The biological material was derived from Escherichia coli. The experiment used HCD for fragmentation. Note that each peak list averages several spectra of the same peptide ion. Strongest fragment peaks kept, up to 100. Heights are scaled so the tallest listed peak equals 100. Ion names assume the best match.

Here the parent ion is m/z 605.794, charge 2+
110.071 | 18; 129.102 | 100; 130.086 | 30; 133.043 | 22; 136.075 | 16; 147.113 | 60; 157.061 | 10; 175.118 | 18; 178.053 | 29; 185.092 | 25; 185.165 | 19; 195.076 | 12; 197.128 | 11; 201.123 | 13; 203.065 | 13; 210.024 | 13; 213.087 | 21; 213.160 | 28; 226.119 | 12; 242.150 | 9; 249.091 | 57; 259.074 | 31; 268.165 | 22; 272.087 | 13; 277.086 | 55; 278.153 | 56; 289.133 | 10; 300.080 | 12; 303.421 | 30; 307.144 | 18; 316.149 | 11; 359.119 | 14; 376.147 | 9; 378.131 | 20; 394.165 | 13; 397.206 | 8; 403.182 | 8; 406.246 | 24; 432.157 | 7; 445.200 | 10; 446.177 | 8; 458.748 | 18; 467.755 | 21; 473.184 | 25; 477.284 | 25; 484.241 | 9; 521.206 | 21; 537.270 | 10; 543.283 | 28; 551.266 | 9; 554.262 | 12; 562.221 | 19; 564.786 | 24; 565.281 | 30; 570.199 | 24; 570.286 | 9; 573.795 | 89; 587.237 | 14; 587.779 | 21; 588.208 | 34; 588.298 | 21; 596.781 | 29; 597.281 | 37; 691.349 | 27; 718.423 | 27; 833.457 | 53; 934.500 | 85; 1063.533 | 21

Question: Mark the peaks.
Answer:
129.102,y(1)-H2O
573.795,p-CH4SO^2
934.500,y(8)
147.113,y(1)
249.091,a(2)
278.153,y(2)
277.086,b(2)
833.457,y(7)
597.281,p-NH3^2
259.074,b(2)-H2O
130.086,y(1)-NH3
596.781,p-H2O^2
718.423,y(6)
477.284,y(4)
406.246,y(3)
213.087,b(2)-CH4SO
1063.533,y(9)
467.755,y(8)^2
378.131,b(3)
458.748,y(8)-H2O^2
242.150,int(LQ)

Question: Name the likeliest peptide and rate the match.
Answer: M[Oxidation]ETDLQAKMK - almost certain

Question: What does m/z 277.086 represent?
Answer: The peak at m/z 277.086 is b(2): the first 2 residues (ME), charge 1+.

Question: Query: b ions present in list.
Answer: b2 and b3.

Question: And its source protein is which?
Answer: Chaperone protein Skp (skp, P0AEU7), residues 60 to 69.

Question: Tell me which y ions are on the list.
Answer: y1, y2, y3, y4, y6, y7, y8 and y9.